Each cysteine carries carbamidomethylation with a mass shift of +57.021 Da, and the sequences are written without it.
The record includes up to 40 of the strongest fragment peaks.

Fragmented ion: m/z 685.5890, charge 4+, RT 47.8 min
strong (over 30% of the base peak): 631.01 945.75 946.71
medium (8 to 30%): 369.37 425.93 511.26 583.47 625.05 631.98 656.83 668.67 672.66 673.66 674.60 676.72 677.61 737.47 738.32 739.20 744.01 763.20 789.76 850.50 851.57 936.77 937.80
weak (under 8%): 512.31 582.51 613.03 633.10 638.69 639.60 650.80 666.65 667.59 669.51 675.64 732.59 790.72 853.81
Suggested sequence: HTSANPELPSQTEAIAPLAHEDPSAR - 0.90
Chemical formula: C116H183N35O42; Intensity explained: 57%; Backbone bonds with an ion: 6 of 25; From protein: DDB1- and CUL4-associated factor 6 (Dcaf6, Q9DC22)
Annotated peaks: 631.01 y18³⁺, 945.75 y18²⁺, 668.67 y19³⁺, 850.50 b8, 674.60 y13²⁺ or y6, 936.77 y18-H2O²⁺, 737.47 b7, 851.57 b8 13C, 425.93 b8²⁺, 789.76 y15²⁺, 739.20 y14²⁺, 744.01 y21³⁺, 511.26 b5, 369.37 b7²⁺ or a4, 853.81 y16²⁺

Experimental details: The sample is from Mus musculus. The sample: run type: fraction series; material: brain; extract: whole proteome, in-gel tryptic digest; fraction: 4. The proteins were cleaved with trypsin. MS2 spectra: CID, acquired on LTQ Orbitrap. The fragment scans are low resolution (about ±0.5 m/z).